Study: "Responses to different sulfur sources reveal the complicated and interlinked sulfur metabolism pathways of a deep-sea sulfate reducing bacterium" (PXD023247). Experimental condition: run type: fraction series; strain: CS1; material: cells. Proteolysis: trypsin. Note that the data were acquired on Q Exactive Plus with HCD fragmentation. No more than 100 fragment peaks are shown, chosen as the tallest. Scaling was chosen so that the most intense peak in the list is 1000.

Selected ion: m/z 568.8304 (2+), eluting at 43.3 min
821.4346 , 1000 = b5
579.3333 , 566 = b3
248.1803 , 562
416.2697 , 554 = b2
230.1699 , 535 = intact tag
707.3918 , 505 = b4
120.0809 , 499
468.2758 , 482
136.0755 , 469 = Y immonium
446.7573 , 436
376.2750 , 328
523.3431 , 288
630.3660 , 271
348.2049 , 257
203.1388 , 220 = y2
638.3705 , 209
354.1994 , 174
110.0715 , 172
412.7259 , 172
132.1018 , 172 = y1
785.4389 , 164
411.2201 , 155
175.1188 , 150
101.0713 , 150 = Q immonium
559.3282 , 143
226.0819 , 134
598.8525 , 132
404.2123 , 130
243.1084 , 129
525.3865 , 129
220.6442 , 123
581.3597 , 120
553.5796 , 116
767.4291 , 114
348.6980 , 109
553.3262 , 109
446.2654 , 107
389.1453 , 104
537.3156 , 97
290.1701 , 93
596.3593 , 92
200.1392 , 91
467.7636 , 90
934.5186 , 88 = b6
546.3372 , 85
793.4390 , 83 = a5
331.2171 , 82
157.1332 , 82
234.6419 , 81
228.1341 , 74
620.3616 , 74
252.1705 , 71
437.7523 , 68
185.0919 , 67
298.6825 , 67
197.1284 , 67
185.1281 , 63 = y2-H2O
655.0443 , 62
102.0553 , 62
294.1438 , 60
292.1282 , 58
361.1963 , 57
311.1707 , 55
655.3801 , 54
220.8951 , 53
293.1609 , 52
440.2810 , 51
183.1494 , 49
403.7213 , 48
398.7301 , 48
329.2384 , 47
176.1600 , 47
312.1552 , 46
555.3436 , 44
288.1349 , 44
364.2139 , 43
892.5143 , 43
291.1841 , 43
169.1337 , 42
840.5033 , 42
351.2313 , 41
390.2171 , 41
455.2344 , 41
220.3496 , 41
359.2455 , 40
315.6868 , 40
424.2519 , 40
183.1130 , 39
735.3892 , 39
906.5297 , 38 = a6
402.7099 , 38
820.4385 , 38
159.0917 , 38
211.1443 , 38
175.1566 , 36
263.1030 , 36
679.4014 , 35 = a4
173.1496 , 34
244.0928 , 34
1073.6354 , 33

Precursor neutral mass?
First m/z − 1.00728, then × 2: 1135.646 Da.

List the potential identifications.
1) [TMT6plex]-SVYQNLAL | 99%

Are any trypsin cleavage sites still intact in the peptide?
None.